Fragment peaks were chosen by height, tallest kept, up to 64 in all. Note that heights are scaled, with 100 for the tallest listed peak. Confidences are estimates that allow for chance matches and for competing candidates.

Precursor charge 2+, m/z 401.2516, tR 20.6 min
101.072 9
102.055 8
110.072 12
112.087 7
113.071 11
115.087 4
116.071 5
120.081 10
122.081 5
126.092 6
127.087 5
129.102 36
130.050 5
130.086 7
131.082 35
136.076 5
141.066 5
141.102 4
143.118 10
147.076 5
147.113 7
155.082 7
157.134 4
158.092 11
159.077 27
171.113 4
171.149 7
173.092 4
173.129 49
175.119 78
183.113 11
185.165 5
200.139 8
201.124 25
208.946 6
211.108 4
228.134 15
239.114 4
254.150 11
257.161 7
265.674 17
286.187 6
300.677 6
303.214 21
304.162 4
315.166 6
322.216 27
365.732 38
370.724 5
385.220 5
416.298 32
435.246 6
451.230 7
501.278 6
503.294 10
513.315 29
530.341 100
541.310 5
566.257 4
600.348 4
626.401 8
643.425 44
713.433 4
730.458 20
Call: ASLNLKR
Confidence: 99%
Other candidates: none
Mods: none; Formula: C34H64N12O10; Calculated monoisotopic mass: 800.4868 Da; Error: +2.3 ppm; Cleavages seen: 6 of 6; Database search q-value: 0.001
What each peak is: 112.087 (R-17 immonium), 131.082 (a2), 141.066 (b2-18), 158.092 (y1-17), 159.077 (b2), 173.129 (int SL-28), 175.119 (y1), 183.113 (int SL-18), 200.139 (int LN-28), 201.124 (int SL), 228.134 (int LN), 254.150 (b3-18), 257.161 (y4-17^2), 265.674 (y4^2), 286.187 (y2-17), 303.214 (y2), 315.166 (int SLN), 322.216 (y5^2), 365.732 (y6^2), 416.298 (y3), 513.315 (y4-17), 530.341 (y4), 626.401 (y5-17), 643.425 (y5), 713.433 (y6-17), 730.458 (y6)

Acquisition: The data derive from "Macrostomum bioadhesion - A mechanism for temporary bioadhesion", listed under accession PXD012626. Material from Macrostomum lignano was analysed. Experimental condition: strain: DV1. Enzymatic digestion was performed using trypsin. Tandem mass spectra were obtained on Q Exactive by means of HCD fragmentation.